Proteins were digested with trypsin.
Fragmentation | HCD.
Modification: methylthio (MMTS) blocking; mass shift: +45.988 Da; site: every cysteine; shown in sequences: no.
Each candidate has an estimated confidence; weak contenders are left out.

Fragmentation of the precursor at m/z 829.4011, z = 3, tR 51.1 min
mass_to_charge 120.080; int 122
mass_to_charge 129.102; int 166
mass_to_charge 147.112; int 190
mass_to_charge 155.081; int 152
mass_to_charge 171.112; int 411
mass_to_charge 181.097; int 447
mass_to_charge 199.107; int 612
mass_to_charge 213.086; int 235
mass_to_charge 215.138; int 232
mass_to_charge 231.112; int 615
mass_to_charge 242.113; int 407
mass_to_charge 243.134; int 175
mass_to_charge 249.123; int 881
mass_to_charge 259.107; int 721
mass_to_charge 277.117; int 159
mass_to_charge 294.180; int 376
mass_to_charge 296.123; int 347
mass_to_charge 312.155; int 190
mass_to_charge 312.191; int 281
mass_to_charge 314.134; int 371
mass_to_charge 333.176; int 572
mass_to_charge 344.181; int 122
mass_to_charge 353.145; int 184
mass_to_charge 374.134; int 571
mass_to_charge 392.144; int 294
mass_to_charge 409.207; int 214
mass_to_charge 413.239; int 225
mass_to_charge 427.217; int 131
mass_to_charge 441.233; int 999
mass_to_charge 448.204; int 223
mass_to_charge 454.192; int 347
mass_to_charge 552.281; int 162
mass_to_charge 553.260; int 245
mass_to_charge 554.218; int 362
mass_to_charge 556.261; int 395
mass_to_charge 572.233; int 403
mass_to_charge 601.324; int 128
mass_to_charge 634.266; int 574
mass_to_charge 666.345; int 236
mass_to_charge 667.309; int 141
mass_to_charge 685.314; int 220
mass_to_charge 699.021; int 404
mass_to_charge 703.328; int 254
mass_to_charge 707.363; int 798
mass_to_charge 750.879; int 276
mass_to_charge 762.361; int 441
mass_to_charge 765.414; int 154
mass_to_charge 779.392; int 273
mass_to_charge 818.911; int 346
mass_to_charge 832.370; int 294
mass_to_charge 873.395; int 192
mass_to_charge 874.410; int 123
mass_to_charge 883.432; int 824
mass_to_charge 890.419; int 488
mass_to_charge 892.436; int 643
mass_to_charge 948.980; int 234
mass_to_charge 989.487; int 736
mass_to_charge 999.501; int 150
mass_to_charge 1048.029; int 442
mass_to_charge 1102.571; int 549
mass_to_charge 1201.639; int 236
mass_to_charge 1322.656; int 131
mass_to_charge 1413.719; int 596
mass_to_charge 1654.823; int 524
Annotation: y1 = 147.112, y3 = 333.176, y4 = 448.204, y6 = 634.266, y7 = 762.361, y8 = 890.419, y9 = 989.487, y10 = 1102.571, y11 = 1201.639, y11++ = 601.324, y13 = 1413.719, y13++ = 707.363, y14++ = 750.879, y15++ = 779.392, y16 = 1654.823, y17++ = 892.436, y18++ = 948.980, y19++ = 999.501, y20++ = 1048.029, y20+++ = 699.021, b2 = 277.117, b3 = 392.144, b6 = 703.328, b7 = 832.370, y1-H2O = 129.102, y8-NH3 = 873.395, y16-H2O++ = 818.911, y17-H2O++ = 883.432, b2-H2O = 259.107, b3-H2O = 374.134, b5-H2O = 572.233, b6-H2O = 685.314, a2 = 249.123, internal PG = 155.081, internal PT-CO = 171.112, internal PT-H2O = 181.097, internal PT = 199.107, internal DP = 213.086, internal TL = 215.138, internal PGS = 242.113, internal LE = 243.134, internal PTL-H2O = 294.180, internal DPT-H2O = 296.123, internal PDV = 312.155, internal PTL = 312.191, internal DPT = 314.134, internal TLE = 344.181, internal DPTL = 427.217, internal PTLE = 441.233, internal PGSPD = 454.192, internal PGSPDV = 553.260, immonium F = 120.080
Call: EFDPTLEPGSPDVIVQKGEDGEK, almost certain
PTMs: none
Monoisotopic mass: 2485.1860 Da
Precursor error: -1.8 ppm
Bond coverage: 18 of 22
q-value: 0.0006
Residues whose order the peaks leave open: E1-F2, P11-D12, G18-E19, G21-E22